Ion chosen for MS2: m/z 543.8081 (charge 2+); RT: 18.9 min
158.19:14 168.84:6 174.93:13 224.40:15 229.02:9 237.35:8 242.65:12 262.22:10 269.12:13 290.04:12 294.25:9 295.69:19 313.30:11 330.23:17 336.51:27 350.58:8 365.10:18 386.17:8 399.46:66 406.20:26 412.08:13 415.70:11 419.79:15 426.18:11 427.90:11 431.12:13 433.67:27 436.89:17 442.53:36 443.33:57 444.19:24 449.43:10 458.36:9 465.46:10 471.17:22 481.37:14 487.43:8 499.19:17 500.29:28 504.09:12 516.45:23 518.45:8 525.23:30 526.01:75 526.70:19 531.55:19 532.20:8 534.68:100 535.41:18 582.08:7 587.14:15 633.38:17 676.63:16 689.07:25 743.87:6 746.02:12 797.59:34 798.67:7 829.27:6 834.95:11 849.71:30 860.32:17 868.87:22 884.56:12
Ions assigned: 516.45 is y4 | 294.25 is y5^2 +A | 797.59 is y7 +PL | 399.46 is y7^2 | 884.56 is y8 +S | 290.04 is b3 +MAS | 500.29 is b5 +PL | 158.19 is y1-17 | 262.22 is a3 | 534.68 is prec-18^2 | 798.67 is y7+i
Top hit: MASPLANVKR
Confidence: almost certain
Other candidates: none found
Molecular formula: C46H83N15O13S
Monoisotopic mass: 1085.6015 Da
Explained intensity: 26%
Source protein: P-type Ca(2+) transporter (C8U37_10563, A0A2T5IMW7)
Species: Trichococcus patagoniensis

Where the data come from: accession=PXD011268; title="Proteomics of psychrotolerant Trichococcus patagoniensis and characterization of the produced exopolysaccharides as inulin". The analysed material came from Trichococcus patagoniensis. Digest: trypsin. The measurements used LTQ Orbitrap as the mass spectrometer and CID for fragmentation. Low-resolution MS/MS; allow 0.5 m/z on fragment masses.